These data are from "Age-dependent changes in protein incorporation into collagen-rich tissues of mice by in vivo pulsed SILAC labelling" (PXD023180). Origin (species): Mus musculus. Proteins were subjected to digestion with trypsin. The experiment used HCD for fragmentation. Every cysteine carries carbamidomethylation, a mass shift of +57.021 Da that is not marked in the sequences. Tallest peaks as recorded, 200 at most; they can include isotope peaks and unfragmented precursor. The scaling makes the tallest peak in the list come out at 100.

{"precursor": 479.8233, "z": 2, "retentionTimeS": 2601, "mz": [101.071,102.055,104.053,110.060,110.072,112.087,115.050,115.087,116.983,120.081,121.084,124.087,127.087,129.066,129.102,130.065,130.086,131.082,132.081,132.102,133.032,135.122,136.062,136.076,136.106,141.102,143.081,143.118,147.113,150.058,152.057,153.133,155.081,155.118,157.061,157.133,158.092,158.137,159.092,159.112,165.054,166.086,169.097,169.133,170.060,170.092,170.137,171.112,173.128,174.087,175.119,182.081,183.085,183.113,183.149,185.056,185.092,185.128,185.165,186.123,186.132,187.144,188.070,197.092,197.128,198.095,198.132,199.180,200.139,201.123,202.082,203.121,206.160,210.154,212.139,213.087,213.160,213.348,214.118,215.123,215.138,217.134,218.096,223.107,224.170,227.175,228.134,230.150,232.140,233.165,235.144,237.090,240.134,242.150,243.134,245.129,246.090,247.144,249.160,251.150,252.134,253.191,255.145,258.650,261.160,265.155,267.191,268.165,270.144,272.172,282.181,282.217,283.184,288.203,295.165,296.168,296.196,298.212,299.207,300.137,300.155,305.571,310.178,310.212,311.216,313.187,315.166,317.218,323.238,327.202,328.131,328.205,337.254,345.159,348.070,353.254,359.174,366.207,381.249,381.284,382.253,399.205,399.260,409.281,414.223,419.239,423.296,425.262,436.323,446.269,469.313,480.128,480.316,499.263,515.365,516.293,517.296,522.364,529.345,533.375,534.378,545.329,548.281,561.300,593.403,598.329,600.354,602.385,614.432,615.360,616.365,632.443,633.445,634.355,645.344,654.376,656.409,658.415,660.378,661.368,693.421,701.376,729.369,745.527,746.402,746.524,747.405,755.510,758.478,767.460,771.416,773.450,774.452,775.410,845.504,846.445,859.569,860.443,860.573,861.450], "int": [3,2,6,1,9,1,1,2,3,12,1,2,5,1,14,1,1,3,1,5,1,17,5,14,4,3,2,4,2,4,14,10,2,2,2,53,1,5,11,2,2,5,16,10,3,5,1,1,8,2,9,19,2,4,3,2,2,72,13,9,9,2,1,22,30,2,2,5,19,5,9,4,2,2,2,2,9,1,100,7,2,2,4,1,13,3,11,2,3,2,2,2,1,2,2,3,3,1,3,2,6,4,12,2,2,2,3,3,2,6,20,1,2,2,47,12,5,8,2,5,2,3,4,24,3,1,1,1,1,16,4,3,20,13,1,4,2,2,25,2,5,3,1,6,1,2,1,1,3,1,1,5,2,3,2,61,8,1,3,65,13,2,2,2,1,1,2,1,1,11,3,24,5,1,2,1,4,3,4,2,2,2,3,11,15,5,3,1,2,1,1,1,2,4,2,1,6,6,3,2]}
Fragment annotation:
* 153.13 = y1 +K[+6.0201]
* 224.17 = y2 +A
* 337.25 = y3 +I
* 436.32 = y4 +V
* 533.38 = y5 +P
* 267.19 = y5²⁺
* 632.44 = y6 +V
* 745.53 = y7 +I
* 859.57 = y8 +N
* 214.12 = b2 +VN
* 327.20 = b3 +I
* 135.12 = y1-H2O
* 136.11 = y1-NH3
* 206.16 = y2-H2O
* 210.15 = y4-NH3²⁺
* 197.09 = b2-NH3
* 310.18 = b3-NH3
* 186.12 = a2
* 299.21 = a3
* 296.20 = internal-VPV
* 310.21 = internal-IVP
* 381.25 = internal-PVIA
* 409.28 = internal-IVPV
* 198.10 = b2-NH3+i
* 215.12 = b2+i
* 311.22 = internal-IVP+i
* 328.21 = b3+i
* 382.25 = internal-PVIA+i
* 534.38 = y5+i
* 633.45 = y6+i
* 746.52 = y7+i
* 860.57 = y8+i
Best candidate: VNIVPVIAK[+6.0201]
Est. probability: 0.99
Modifications: a heavy SILAC label on K9 | Precursor mass error: +0.2 ppm | Intensity explained: 33% | Cleavages seen: 8 of 8 | Measured neutral mass: 957.632 Da | Residues the ladder does not order: none